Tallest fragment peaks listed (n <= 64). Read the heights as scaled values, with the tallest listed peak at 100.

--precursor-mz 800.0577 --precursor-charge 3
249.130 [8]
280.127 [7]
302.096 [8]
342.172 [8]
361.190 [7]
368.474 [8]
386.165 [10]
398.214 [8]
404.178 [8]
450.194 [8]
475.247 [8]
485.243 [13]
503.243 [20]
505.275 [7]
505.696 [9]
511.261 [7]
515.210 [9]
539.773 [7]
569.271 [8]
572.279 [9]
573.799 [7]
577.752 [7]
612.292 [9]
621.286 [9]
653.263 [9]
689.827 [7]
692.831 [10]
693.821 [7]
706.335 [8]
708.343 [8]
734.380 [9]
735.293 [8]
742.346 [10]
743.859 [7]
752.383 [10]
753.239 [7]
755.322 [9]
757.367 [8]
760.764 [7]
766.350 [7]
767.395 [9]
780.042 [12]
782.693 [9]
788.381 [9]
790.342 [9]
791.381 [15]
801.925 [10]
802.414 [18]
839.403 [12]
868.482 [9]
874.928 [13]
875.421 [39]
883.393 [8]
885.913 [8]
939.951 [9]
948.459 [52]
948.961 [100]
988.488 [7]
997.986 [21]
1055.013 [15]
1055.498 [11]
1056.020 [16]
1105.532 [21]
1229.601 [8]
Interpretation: STTNVFAC(pam)SDRPTVIYSSNHK - 99%
Mods: propionamide on C8; Molecular formula: C102H160N30O35S; Monoisotopic mass: 2397.1383 Da; Matched intensity: 44%; Bonds covered: 10 of 20; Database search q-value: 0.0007; Taxon: Homo sapiens; Measured neutral mass: 2397.151 Da; Stretches of unproven order: S1-T2, S9-Y16, N19-K21
Marked peaks:
| m/z | ion |
|---|---|
| 948.961 | b17-NH3++ |
| 948.459 | y16++ |
| 997.986 | y17++ |
| 1105.532 | y19++ |
| 503.243 | b5 |
| 1055.013 | y18++ |
| 485.243 | y4 |
| 874.928 | y15++ |
| 839.403 | y14++ |
| 752.383 | y13++ |
| 386.165 | b4-H2O |
| 572.279 | y5 |
| 939.951 | y16-NH3++ |
| 398.214 | y3 |
| 404.178 | b4 |
| 475.247 | a5 |
| 361.190 | internal NVF |
| 743.859 | y13-NH3++ |

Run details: Material from Homo sapiens was analysed. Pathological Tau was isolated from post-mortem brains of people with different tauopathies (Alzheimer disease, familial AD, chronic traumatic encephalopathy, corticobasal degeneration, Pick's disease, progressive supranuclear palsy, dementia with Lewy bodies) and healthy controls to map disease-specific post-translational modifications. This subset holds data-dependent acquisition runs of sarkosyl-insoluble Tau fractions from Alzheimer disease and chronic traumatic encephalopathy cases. Experimental condition: material: cerebral cortex; clinical group: Alzheimer disease; extract: sarkosyl-insoluble fraction. Proteins were digested with trypsin. Acquisition instrument: timsTOF Pro.